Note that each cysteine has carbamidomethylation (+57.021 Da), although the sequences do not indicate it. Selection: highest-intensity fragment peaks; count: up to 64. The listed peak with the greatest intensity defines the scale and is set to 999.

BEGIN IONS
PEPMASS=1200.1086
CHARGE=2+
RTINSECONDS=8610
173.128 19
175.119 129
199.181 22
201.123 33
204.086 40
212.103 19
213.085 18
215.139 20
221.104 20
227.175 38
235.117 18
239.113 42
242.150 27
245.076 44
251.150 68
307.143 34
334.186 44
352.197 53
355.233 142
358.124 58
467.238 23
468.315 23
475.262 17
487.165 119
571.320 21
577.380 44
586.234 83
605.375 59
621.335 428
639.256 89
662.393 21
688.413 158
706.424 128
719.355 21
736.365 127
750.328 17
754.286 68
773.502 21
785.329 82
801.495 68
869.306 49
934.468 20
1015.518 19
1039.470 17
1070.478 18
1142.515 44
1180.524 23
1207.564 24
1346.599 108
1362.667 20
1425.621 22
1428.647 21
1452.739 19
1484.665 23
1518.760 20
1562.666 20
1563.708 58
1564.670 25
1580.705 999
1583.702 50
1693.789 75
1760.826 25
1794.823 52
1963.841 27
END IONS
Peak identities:
- 175.119: y1
- 199.181: a2
- 215.139: int(TI)
- 221.104: int(HT-H2O)
- 227.175: b2
- 235.117: int(PH)
- 239.113: int(HT)
- 242.150: int(LQ)
- 251.150: int(LH)
- 334.186: int(LHT-H2O)
- 352.197: int(LHT)
- 355.233: b3
- 468.315: b4
- 577.380: a5
- 605.375: b5
- 621.335: y5
- 688.413: b6-H2O
- 706.424: b6
- 736.365: y6
- 801.495: b7-H2O
- 1142.515: y10
- 1346.599: y12
- 1580.705: y14
- 1693.789: y15
Top candidate: LLQLHTIPHGFFGSDDGFIER - 99%
Calculated mass: 2398.2070 Da | Error: -1.8 ppm | Explained intensity: 67% | Protein's organism: Schistosoma mansoni

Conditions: The sample is from Schistosoma mansoni. Sample conditions: material: male head; time: adult, 45 days after mouse infection; sex: male. Proteins were cut into peptides with trypsin.